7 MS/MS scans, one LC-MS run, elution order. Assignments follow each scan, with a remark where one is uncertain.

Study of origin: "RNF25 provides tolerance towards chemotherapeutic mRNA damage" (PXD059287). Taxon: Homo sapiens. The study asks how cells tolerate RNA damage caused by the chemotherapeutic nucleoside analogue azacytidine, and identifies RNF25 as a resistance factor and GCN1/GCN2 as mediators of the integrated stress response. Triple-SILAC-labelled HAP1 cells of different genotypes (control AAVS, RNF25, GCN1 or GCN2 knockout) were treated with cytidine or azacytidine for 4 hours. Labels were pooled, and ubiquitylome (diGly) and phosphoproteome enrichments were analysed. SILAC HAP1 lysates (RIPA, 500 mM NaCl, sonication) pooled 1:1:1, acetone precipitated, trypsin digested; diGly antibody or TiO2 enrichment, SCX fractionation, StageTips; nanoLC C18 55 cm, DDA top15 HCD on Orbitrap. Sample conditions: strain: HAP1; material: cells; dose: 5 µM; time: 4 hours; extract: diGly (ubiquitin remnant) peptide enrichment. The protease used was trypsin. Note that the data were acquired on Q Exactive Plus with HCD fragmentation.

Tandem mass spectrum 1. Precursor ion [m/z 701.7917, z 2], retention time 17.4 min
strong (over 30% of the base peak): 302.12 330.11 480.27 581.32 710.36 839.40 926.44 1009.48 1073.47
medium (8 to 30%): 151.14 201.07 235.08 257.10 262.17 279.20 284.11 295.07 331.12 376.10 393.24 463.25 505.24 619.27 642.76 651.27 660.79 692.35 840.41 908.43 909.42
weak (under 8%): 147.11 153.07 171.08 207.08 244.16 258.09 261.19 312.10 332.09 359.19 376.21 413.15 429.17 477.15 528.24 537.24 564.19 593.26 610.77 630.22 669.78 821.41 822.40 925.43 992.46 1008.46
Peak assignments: 151.14 = y1 +K[+4.0251]; 279.20 = y2 +Q; 393.24 = y3 +N; 480.27 = y4 +S; 581.32 = y5 +T; 710.36 = y6 +E; 839.40 = y7 +E; 926.44 = y8 +S; 1073.47 = y9 +M[+15.9949]; 537.24 = y9++; 651.27 = y10++ +C[+125.0477]; 330.11 = b2 +TC[+125.0477]; 477.15 = b3 +M[+15.9949]; 261.19 = y2-H2O; 262.17 = y2-NH3; 376.21 = y3-NH3; 463.25 = y4-NH3; 692.35 = y6-H2O; 908.43 = y8-H2O; 909.42 = y8-NH3; 1009.48 = y9-CH4SO; 505.24 = y9-CH4SO++; 528.24 = y9-H2O++; 619.27 = y10-CH4SO++; 642.76 = y10-NH3++; 312.10 = b2-H2O; 413.15 = b3-CH4SO; 302.12 = a2; 207.08 = int. M[+15.9949]S-CO; 235.08 = int. M[+15.9949]S; 376.10 = int. C[+125.0477]M[+15.9949]
Proposed peptide: TC[+125.0477]M[+15.9949]SEETSNQK[+4.0251]
Estimated confidence: very likely, 90%
Could also be: none in contention
Protein match: Vascular endothelial zinc finger 1 (VEZF1, Q14119); Observed mass: 1401.569 Da

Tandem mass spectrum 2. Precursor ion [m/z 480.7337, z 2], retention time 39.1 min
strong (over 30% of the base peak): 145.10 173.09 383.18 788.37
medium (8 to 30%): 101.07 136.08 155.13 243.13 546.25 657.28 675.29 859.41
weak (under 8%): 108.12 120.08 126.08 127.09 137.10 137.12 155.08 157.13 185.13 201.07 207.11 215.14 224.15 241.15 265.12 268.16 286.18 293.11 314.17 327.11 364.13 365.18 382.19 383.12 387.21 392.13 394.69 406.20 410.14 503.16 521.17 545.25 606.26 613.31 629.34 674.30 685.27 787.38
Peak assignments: 155.13 = y1 +K[+8.0142]; 383.18 = y2 +C[+125.0477]; 546.25 = y3 +Y; 675.29 = y4 +E; 788.37 = y5 +L; 394.69 = y5++; 859.41 = y6 +A; 173.09 = b2 +TA; 286.18 = b3 +L; 137.12 = y1-H2O; 657.28 = y4-H2O; 155.08 = b2-H2O; 268.16 = b3-H2O; 145.10 = a2; 157.13 = int. AL-CO; 185.13 = int. AL; 215.14 = int. LE-CO; 243.13 = int. LE; 265.12 = int. EY-CO; 293.11 = int. EY; 314.17 = int. ALE; 364.13 = int. YC[+125.0477]-CO; 392.13 = int. YC[+125.0477]; 406.20 = int. LEY; 503.16 = int. EYC[+125.0477]-H2O; 521.17 = int. EYC[+125.0477]; 136.08 = immonium Y
Proposed peptide: TALEYC[+125.0477]K[+8.0142]
Estimated confidence: very likely, 90%
Could also be: none in contention
Protein match: Ribosome quality control complex subunit TCF25 (TCF25, Q9BQ70); Observed mass: 959.453 Da

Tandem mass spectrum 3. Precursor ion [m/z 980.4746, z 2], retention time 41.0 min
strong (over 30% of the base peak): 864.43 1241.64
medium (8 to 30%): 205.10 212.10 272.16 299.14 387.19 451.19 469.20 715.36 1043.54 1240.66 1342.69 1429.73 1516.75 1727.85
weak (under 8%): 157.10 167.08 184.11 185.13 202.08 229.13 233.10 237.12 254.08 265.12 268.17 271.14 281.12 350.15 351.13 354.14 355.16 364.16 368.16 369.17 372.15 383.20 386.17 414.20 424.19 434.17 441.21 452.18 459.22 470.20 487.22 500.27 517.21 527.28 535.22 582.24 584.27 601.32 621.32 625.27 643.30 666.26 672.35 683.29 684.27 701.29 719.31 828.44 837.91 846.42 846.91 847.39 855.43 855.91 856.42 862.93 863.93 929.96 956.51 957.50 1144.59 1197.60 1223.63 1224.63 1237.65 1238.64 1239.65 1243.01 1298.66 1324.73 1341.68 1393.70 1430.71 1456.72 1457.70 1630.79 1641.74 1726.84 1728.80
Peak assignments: 185.13 = y1 +R[+10.0083]; 272.16 = y2 +S; 387.19 = y3 +D; 500.27 = y4 +I; 601.32 = y5 +T; 715.36 = y6 +N; 828.44 = y7 +I; 956.51 = y8 +Q; 1043.54 = y9 +S; 1144.59 = y10 +T; 1241.64 = y11 +P; 621.32 = y11++; 1342.69 = y12 +T; 1429.73 = y13 +S; 1516.75 = y14 +S; 1630.79 = y15 +N; 1727.85 = y16 +P; 864.43 = y16++; 233.10 = b2 +TM; 719.31 = b7; 1223.63 = y11-H2O; 1224.63 = y11-NH3; 855.43 = y16-H2O++; 855.91 = y16-NH3++; 701.29 = b7-H2O; 205.10 = a2; 184.11 = int. PN-CO; 202.08 = int. NS; 212.10 = int. PN; 281.12 = int. PNS-H2O; 299.14 = int. PNS; 386.17 = int. PNSS; 414.20 = int. PTSQ; 487.22 = int. PNSST; 527.28 = int. PTSQI; 584.27 = int. PNSSTP
Proposed peptide: TMPNSSTPTSQINTIDSR[+10.0083]
Estimated confidence: near certain, 99%
Could also be: none in contention
Explained intensity: 68%; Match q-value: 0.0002; Protein match: DNA topoisomerase 2-binding protein 1 (TOPBP1, Q92547); Observed mass: 1958.935 Da

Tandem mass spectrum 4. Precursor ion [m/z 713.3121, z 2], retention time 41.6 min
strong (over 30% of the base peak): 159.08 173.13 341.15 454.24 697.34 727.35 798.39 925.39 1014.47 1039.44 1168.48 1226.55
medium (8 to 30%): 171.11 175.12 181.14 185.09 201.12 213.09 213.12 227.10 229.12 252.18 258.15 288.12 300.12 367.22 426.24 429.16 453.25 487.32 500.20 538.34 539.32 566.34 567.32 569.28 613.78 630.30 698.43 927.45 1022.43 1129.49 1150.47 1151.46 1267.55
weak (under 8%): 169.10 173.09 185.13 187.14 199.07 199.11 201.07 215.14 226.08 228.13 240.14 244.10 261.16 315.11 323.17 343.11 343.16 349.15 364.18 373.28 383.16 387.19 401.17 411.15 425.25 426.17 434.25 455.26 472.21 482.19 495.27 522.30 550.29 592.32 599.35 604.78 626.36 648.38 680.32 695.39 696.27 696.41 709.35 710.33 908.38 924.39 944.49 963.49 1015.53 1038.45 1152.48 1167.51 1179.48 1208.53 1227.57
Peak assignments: 181.14 = y1 +R[+6.0201]; 367.22 = y2 +W; 569.28 = y4 +DS; 697.34 = y5 +Q; 925.39 = y6 +C[+125.0477]; 1039.44 = y7 +N; 1168.48 = y8 +E; 1267.55 = y9 +V; 159.08 = b2 +SA; 258.15 = b3 +V; 387.19 = b4 +E; 1150.47 = y8-H2O; 1151.46 = y8-NH3; 240.14 = b3-H2O; 343.16 = int. VEN
Proposed peptide: SAVENC[+125.0477]QDSWR[+6.0201]
Estimated confidence: very likely, 90%
Could also be: none in contention
Protein match: 6-phosphogluconate dehydrogenase, decarboxylating (PGD, P52209); Observed mass: 1424.610 Da

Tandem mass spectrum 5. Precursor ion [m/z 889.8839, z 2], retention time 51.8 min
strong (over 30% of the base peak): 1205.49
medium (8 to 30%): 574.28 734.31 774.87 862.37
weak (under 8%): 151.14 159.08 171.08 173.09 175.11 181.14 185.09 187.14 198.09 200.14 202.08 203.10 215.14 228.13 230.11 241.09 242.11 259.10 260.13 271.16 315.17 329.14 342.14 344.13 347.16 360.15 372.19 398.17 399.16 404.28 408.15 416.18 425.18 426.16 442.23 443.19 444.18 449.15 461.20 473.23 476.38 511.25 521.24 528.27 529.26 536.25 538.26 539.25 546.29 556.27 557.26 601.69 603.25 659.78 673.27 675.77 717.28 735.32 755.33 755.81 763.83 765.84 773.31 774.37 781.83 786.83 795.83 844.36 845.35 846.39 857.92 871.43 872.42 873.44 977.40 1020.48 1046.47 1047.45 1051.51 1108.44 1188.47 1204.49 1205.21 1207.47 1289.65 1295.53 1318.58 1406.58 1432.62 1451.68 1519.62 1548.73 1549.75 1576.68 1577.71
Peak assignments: 181.14 = y1 +R[+6.0201]; 734.31 = y4 +PC[+125.0477]C[+125.0477]; 862.37 = y5 +Q; 977.40 = y6 +D; 1108.44 = y7 +M; 1205.49 = y8 +P; 603.25 = y8++; 1318.58 = y9 +I; 659.78 = y9++; 1432.62 = y10 +N; 1519.62 = y11 +S; 1576.68 = y12 +G; 203.10 = b2 +TT; 260.13 = b3 +G; 347.16 = b4 +S; 461.20 = b5 +N; 574.28 = b6 +I; 717.28 = y4-NH3; 845.35 = y5-NH3; 1188.47 = y8-NH3; 185.09 = b2-H2O; 242.11 = b3-H2O; 329.14 = b4-H2O; 443.19 = b5-H2O; 444.18 = b5-NH3; 556.27 = b6-H2O; 557.26 = b6-NH3; 175.11 = a2; 546.29 = a6; 159.08 = int. TG; 200.14 = int. NI-CO; 202.08 = int. SN; 228.13 = int. NI; 241.09 = int. GSN-H2O; 259.10 = int. GSN; 315.17 = int. SNI; 344.13 = int. PMD; 360.15 = int. TGSN; 372.19 = int. GSNI
Proposed peptide: TTGSNIPMDQPC[+125.0477]C[+125.0477]R[+6.0201]
Estimated confidence: very likely, 90%
Could also be: none in contention
Protein match: Endophilin-A3 (SH3GL3, Q99963); Observed mass: 1777.753 Da

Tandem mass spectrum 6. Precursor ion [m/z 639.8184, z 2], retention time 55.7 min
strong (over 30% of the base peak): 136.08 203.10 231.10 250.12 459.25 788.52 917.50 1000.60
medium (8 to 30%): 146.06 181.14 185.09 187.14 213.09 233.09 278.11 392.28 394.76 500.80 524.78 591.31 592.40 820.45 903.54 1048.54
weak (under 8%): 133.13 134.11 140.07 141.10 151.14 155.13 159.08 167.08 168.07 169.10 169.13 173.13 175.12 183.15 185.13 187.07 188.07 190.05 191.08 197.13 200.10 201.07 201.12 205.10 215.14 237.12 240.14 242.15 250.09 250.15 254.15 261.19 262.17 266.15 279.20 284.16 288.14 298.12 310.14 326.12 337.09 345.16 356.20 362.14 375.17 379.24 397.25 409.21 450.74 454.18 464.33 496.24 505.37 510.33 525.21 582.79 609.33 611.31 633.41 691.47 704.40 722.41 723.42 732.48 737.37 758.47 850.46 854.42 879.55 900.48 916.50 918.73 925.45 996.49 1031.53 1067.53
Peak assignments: 181.14 = y1 +R[+6.0201]; 464.33 = y4 +ALV; 820.45 = y6 +C[+125.0477]Q; 917.50 = y7 +P; 459.25 = y7++; 1048.54 = y8 +M; 524.78 = y8++; 231.10 = b2 +TE; 362.14 = b3 +M; 900.48 = y7-NH3; 450.74 = y7-NH3++; 213.09 = b2-H2O; 203.10 = a2; 454.18 = int. PC[+125.0477]Q; 737.37 = int. PC[+125.0477]QALV
Proposed peptide: TEMPC[+125.0477]QALVR[+6.0201]
Estimated confidence: likely, 80%
Could also be: none in contention
Observed mass: 1277.622 Da

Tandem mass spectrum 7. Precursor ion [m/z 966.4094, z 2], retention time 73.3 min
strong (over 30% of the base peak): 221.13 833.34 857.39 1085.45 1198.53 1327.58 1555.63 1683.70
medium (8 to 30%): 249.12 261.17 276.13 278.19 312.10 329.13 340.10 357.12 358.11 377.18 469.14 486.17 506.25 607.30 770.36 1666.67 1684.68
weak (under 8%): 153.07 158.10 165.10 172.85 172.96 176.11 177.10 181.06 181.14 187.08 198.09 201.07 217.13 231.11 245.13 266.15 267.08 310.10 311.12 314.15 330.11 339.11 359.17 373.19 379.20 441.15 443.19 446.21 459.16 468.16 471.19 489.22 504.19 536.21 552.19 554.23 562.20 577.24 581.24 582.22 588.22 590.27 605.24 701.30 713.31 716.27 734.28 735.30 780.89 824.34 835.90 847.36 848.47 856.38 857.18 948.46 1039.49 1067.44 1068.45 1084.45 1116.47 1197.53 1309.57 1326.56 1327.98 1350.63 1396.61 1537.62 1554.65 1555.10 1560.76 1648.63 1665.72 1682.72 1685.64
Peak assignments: 181.14 = y1 +R[+6.0201]; 278.19 = y2 +P; 506.25 = y3 +C[+125.0477]; 607.30 = y4 +T; 770.36 = y5 +Y; 857.39 = y6 +S; 1085.45 = y7 +C[+125.0477]; 1198.53 = y8 +L; 1327.58 = y9 +E; 1555.63 = y10 +C[+125.0477]; 1683.70 = y11 +Q; 249.12 = b2 +TF; 377.18 = b3 +Q; 605.24 = b4 +C[+125.0477]; 734.28 = b5 +E; 847.36 = b6 +L; 261.17 = y2-NH3; 489.22 = y3-NH3; 590.27 = y4-NH3; 1067.44 = y7-H2O; 1309.57 = y9-H2O; 1537.62 = y10-H2O; 1666.67 = y11-NH3; 833.34 = y11-H2O++; 231.11 = b2-H2O; 359.17 = b3-H2O; 588.22 = b4-NH3; 716.27 = b5-H2O; 221.13 = a2; 577.24 = a4; 276.13 = int. FQ; 312.10 = int. TC[+125.0477]-H2O; 329.13 = int. QC[+125.0477]-CO; 330.11 = int. TC[+125.0477]; 340.10 = int. C[+125.0477]E-H2O; 357.12 = int. QC[+125.0477]; 358.11 = int. C[+125.0477]E; 468.16 = int. QC[+125.0477]E-H2O; 471.19 = int. C[+125.0477]EL; 486.17 = int. QC[+125.0477]E; 504.19 = int. FQC[+125.0477]; 1068.45 = y7-H2O isotope
Proposed peptide: TFQC[+125.0477]ELC[+125.0477]SYTC[+125.0477]PR[+6.0201]
Estimated confidence: very likely, 90%
Could also be: none in contention
Protein match: Transcriptional repressor CTCF (CTCF, P49711); Observed mass: 1930.804 Da